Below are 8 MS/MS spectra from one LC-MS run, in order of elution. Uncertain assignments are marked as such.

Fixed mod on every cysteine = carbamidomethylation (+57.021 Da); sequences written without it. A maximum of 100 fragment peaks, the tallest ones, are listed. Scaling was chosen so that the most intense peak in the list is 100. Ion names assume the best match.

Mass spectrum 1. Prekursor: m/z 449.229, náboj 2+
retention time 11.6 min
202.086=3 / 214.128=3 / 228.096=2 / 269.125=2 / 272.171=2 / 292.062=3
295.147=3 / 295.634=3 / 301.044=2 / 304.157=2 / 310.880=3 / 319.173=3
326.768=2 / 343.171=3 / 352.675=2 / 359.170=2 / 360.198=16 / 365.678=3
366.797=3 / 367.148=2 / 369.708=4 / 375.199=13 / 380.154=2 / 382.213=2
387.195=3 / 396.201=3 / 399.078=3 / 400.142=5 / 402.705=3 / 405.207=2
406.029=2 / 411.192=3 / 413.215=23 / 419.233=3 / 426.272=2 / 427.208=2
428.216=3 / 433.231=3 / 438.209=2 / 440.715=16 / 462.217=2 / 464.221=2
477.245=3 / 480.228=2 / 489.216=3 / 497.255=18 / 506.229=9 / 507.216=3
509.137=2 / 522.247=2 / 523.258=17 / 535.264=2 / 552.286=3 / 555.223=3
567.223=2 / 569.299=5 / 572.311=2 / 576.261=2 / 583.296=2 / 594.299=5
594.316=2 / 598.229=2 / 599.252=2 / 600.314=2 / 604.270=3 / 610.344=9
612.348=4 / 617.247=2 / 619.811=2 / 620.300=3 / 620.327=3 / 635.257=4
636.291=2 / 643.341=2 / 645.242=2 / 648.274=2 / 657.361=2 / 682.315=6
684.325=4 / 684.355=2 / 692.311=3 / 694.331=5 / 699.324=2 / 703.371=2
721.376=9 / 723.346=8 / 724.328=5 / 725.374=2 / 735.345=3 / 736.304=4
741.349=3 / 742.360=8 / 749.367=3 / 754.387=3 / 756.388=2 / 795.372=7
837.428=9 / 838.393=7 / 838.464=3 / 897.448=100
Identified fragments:
  304.16 y2 +ER
  375.20 y3 +A
  684.33 y6 +PPD
  741.35 y7 +G
  214.13 b2 +RG
  523.26 b5 +PPD
  594.30 b6 +A
  723.35 b7 +E
  724.33 y7-NH3
  506.23 b5-NH3
  440.72 prec-NH3^2+
  897.45 prec
Best candidate: RGPPDAER
ID confidence: fairly confident, 95%
Other contenders: -
Formula: C36H60N14O13
Order taken from the database: P3-D5

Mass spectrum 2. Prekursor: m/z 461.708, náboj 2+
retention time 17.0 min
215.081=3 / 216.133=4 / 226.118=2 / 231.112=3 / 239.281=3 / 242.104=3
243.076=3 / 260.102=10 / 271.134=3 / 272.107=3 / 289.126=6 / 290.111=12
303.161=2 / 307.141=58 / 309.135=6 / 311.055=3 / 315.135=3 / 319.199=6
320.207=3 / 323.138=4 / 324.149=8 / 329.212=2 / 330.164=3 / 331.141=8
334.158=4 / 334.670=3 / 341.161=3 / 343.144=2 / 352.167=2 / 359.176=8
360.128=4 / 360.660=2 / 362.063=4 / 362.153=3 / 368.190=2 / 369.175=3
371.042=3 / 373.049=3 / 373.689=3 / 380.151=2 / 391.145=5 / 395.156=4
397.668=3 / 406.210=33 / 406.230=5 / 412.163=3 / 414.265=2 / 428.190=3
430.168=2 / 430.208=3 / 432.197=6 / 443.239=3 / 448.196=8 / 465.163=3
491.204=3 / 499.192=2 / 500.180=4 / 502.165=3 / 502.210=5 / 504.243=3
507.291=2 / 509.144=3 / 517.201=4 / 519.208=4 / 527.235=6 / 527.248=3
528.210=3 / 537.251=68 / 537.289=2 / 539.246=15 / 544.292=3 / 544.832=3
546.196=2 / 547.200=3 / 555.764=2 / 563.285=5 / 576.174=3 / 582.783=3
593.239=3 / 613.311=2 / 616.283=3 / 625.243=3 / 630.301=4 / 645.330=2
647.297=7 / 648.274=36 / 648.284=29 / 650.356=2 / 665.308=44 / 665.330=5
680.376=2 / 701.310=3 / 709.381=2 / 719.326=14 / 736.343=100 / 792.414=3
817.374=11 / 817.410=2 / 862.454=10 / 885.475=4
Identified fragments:
  307.14 y2 +CK
  406.21 y3 +V
  537.25 y4 +M
  665.31 y5 +Q
  736.34 y6 +A
  517.20 b5
  616.28 b6 +V
  290.11 y2-NH3
  648.28 y5-NH3
  719.33 y6-NH3
  499.19 b5-H2O
  500.18 b5-NH3
  331.14 AQM internal
  391.15 MVC internal
  430.21 AQMV internal
Best candidate: DAAQMVCK
ID confidence: confident, 99%
Other contenders: -
Formula: C36H63N11O13S2
Order taken from the database: D1-A2, C7-K8

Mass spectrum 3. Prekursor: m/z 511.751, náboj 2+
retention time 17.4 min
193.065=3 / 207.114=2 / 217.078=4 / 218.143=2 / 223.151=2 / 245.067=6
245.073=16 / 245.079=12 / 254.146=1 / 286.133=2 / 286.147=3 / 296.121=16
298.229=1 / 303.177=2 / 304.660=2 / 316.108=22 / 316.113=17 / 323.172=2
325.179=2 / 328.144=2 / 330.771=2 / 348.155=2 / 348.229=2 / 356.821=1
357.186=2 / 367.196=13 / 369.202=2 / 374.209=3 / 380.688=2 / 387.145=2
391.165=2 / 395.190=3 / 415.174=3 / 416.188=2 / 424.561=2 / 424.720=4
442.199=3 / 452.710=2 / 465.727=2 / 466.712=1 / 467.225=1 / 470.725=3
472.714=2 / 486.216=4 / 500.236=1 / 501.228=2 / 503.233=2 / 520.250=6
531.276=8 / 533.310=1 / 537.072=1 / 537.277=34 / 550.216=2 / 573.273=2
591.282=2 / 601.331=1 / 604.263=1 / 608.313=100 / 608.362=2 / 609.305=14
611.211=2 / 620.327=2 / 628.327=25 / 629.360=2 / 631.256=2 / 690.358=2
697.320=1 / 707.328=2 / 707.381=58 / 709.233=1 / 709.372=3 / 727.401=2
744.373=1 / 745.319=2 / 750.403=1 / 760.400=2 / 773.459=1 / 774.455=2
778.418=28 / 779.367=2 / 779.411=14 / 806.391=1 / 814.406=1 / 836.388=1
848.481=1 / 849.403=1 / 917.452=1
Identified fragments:
  303.18 y2 +QR
  374.21 y3 +A
  537.28 y4 +Y
  608.31 y5 +A
  304.66 y5^2+
  707.38 y6 +V
  778.42 y7 +A
  245.08 b2 +DE
  316.11 b3 +A
  486.22 b5 +VA
  286.15 y2-NH3
  357.19 y3-NH3
  520.25 y4-NH3
  591.28 y5-NH3
  690.36 y6-NH3
  217.08 a2
  503.23 prec-NH3^2+
Best candidate: DEAVAYAQR
ID confidence: confident, 99%
Other contenders: -
Formula: C43H67N13O16
Order taken from the database: D1-E2, Q8-R9

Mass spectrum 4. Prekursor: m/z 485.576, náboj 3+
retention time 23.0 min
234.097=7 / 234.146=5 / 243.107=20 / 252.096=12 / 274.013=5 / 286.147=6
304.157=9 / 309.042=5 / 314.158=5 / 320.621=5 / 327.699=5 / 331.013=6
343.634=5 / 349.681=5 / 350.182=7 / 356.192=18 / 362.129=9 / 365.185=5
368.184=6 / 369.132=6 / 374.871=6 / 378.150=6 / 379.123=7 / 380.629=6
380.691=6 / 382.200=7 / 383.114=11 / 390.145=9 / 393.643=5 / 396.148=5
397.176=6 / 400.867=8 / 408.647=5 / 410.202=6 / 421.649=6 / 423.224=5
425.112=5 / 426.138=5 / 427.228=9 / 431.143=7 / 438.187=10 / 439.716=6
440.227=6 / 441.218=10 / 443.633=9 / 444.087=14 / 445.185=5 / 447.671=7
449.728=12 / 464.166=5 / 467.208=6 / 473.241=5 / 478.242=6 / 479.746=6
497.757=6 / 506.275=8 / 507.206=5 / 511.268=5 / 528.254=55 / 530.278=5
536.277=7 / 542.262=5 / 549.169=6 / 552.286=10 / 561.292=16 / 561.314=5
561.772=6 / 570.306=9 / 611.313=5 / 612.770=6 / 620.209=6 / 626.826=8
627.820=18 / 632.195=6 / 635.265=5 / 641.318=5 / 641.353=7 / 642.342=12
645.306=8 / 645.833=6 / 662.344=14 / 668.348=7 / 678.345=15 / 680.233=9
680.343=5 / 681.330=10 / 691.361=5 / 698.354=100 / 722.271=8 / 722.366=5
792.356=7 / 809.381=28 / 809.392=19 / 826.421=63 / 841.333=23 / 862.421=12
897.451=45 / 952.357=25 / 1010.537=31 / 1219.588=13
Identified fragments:
  304.16 y2 +ER
  441.22 y3 +H
  528.25 y4 +S
  698.35 y6 +GL
  349.68 y6^2+
  826.42 y7 +Q
  897.45 y8 +A
  1010.54 y9 +L
  626.83 y11^2+ +NQ
  662.34 y12^2+ +A
  445.19 b4
  286.15 y2-H2O
  680.34 y6-H2O
  681.33 y6-NH3
  809.39 y7-NH3
  440.23 y8-H2O^2+
  561.29 y10-NH3^2+
  356.19 NQL internal
  427.23 ANQL internal
Best candidate: MANQLAQGLSHER
ID confidence: confident, 99%
Other contenders: -
Formula: C59H99N21O20S
Order taken from the database: N3-Q4, G8-L9, E12-R13

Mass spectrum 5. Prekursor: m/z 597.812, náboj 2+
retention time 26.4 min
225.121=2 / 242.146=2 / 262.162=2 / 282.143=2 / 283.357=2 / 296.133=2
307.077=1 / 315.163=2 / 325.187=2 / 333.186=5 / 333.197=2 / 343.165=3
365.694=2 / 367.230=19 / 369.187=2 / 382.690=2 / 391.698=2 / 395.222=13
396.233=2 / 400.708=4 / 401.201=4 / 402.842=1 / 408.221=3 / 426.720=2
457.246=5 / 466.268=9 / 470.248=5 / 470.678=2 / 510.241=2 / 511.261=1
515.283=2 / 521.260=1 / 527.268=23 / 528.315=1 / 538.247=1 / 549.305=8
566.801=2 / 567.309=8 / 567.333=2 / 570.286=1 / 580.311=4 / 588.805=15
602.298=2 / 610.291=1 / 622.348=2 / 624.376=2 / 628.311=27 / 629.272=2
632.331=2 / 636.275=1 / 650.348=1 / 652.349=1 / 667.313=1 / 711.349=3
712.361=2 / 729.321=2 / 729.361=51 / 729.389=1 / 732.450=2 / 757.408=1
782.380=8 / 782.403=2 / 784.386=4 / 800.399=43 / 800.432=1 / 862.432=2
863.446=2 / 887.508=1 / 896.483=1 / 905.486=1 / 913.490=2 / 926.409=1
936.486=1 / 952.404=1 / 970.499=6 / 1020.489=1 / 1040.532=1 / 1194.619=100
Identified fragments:
  333.19 y3 +ASR
  470.25 y4 +H
  527.27 y5 +G
  628.31 y6 +T
  729.36 y7 +T
  800.40 y8 +A
  400.71 y8^2+
  913.49 y9 +L
  457.25 y9^2+
  970.50 y10 +G
  225.12 b2 +[Gln->pyro-Glu]-QL
  282.14 b3 +G
  395.22 b4 +L
  466.27 b5 +A
  567.31 b6 +T
  862.43 b9 +TGH
  1020.49 b11 +AS
  510.24 y5-NH3
  610.29 y6-H2O
  711.35 y7-H2O
  782.38 y8-H2O
  391.70 y8-H2O^2+
  549.31 b6-H2O
  650.35 b7-H2O
  367.23 a4
  588.81 prec-H2O^2+
  1194.62 prec
  296.13 TGH internal
Best candidate: [Gln->pyro-Glu]-QLGLATTGHASR
ID confidence: confident, 99%
Other contenders: -
Formula: C50H83N17O17
Order taken from the database: Q1-L2, A10-S11

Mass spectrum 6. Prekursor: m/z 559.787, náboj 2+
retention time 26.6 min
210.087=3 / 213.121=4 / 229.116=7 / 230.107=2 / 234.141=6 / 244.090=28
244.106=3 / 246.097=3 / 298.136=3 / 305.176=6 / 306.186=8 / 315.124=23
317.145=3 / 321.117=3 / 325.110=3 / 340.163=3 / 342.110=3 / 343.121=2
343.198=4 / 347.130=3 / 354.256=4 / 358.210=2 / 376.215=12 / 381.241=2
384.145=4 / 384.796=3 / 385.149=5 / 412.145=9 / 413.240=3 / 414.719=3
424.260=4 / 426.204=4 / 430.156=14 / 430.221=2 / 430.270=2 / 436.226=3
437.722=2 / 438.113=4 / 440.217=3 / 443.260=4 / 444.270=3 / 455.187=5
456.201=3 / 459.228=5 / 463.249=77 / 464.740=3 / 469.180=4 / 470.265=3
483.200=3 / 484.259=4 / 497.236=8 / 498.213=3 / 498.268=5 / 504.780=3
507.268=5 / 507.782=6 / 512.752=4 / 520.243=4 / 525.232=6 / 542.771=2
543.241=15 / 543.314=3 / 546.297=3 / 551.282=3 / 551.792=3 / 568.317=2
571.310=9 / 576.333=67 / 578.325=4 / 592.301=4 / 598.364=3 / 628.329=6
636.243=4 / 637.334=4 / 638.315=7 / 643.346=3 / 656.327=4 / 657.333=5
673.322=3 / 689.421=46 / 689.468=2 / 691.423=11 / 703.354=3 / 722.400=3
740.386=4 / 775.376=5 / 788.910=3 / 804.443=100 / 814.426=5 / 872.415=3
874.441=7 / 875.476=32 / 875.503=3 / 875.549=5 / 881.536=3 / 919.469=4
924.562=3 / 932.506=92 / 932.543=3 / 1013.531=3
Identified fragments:
  234.14 y2 +SK
  305.18 y3 +A
  376.22 y4 +A
  463.25 y5 +S
  576.33 y6 +I
  689.42 y7 +L
  804.44 y8 +D
  875.48 y9 +A
  932.51 y10 +G
  244.09 b3 +DAG
  315.12 b4 +A
  430.16 b5 +D
  543.24 b6 +L
  656.33 b7 +I
  358.21 y4-H2O
  412.15 b5-H2O
  525.23 b6-H2O
  638.32 b7-H2O
  628.33 a7
  551.28 prec-NH3^2+
  229.12 DL internal
  317.15 SAAS internal
  343.20 ISAA internal
  413.24 ADLI internal
Best candidate: DAGADLISAASK
ID confidence: leaning, 65%
Other contenders: DAGADLLSAASK - doubtful, 35%

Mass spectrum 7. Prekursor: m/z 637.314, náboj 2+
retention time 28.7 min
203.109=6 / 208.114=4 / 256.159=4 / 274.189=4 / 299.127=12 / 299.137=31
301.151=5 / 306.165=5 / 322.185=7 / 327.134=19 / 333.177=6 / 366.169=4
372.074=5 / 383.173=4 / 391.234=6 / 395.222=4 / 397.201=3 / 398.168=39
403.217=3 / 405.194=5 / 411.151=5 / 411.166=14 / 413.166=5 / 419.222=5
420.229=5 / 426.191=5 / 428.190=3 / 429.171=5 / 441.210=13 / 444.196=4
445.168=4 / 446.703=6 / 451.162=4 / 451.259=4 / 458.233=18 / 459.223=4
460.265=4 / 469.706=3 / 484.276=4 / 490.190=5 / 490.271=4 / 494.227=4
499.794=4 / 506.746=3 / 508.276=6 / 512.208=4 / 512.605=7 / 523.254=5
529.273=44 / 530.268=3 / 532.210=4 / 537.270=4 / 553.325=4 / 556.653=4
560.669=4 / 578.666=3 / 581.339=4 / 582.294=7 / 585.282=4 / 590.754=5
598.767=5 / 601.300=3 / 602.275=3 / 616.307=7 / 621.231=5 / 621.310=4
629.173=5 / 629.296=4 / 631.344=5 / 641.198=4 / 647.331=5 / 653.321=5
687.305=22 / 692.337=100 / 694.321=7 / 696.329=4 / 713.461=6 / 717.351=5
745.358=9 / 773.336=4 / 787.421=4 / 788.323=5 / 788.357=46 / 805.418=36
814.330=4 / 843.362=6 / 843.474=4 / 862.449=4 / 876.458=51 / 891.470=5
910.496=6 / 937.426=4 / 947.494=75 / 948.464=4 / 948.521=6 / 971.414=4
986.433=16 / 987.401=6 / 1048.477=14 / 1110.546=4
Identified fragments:
  458.23 y4
  529.27 y5 +A
  692.34 y6 +Y
  805.42 y7 +L
  403.22 y7^2+
  876.46 y8 +A
  947.49 y9 +A
  1110.55 y10 +Y
  327.13 b2 +YY
  398.17 b3 +A
  582.29 b5 +AL
  745.36 b6 +Y
  441.21 y4-NH3
  787.42 y7-H2O
  299.14 a2
Best candidate: YYAALYAPADR
ID confidence: confident, 99%
Other contenders: -
Formula: C60H84N14O17
Order taken from the database: P8-R11

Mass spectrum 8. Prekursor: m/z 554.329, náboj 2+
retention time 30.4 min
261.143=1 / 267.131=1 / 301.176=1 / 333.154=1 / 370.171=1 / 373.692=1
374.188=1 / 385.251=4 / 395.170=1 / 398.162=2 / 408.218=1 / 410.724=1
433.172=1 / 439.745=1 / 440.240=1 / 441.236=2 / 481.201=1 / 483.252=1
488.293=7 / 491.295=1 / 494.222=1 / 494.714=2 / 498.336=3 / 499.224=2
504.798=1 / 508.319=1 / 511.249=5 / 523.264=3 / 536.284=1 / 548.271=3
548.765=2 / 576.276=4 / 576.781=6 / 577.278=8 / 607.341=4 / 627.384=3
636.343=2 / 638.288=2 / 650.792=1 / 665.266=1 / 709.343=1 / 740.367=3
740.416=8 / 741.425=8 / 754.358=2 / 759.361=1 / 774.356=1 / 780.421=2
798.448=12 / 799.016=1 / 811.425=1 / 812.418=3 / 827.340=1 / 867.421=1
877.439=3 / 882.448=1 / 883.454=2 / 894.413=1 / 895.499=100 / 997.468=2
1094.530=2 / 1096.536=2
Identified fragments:
  385.25 y3 +PIR
  498.34 y4 +I
  627.38 y5 +E
  741.43 y6 +N
  798.45 y7 +G
  895.50 y8 +P
  504.80 y9^2+ +I
  780.42 y7-H2O
  439.75 y8-NH3^2+
  511.25 PGNEI internal
Best candidate: VIPGNEIPIR
ID confidence: confident, 99%
Other contenders: -
Formula: C50H86N14O14
Order taken from the database: P8-R10

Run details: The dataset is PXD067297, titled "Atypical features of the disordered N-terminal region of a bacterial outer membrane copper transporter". Species of origin: Caulobacter vibrioides NA1000. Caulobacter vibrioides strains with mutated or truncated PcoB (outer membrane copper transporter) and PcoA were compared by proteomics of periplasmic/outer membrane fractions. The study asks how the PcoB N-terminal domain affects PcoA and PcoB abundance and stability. Digestion of the proteins employed trypsin. The mass spectrometer was timsTOF Pro.